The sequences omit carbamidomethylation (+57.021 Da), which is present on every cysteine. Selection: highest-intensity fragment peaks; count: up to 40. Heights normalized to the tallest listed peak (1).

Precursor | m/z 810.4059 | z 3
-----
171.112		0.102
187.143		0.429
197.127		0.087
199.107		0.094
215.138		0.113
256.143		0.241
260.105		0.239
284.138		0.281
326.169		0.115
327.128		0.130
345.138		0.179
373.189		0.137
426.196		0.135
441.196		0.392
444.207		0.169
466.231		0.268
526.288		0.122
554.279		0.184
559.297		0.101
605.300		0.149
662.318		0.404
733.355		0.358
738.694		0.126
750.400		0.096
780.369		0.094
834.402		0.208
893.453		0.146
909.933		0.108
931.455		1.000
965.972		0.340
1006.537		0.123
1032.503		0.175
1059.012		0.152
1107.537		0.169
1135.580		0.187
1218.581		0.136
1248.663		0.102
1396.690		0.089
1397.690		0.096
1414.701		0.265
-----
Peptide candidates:
1) TSSSVPLDDIPVWTPTAGGSGQTR (confidence 0.90)
Formula: C104H165N29O38
Precursor error: +3.6 ppm
Cleavages seen: 8 of 23
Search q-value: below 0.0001
Protein: Mono-ADP ribosylhydrolase 1 (MACROD1, A0A671X5Q7)
Taxon: Sparus aurata
Neutral mass: 2428.196 Da
Marked peaks:
605.300  y6
662.318  y7
733.355  y8
834.402  y9
931.455  y10
466.231  y10(2+)
1032.503  y11
1218.581  y12
1414.701  y14
1397.690  b13
1396.690  y14-H2O
345.138  b4-H2O
444.207  b5-H2O
171.112  int TP-CO
197.127  int VP
199.107  int TP
326.169  int PLD
441.196  int PLDD
554.279  int PLDDI

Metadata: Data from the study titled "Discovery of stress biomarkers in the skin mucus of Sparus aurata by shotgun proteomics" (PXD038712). Species of origin: Sparus aurata. The protease here was trypsin. The data come from Q Exactive.